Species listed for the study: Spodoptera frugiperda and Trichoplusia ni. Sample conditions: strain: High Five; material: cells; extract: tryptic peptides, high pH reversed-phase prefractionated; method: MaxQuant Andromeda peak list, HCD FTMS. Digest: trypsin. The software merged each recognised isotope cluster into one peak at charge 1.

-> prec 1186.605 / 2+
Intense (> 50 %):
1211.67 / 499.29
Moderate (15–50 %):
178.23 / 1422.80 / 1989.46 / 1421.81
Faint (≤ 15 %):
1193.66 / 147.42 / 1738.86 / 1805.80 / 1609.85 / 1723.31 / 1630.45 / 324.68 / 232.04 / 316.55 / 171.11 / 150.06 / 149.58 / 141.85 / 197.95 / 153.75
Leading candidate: TTC(+57.02)TGLETSPIPSLSINTPPGTK
P(correct): 0.60
Neutral mass: 2371.195 Da
Marked peaks:
| m/z | ion |
|---|---|
| 171.11 | GL internal |
| 499.29 | y5 |
| 1193.66 | y12-H2O |
| 1211.67 | y12 |
| 1421.81 | y14 |
| 1609.85 | y16 |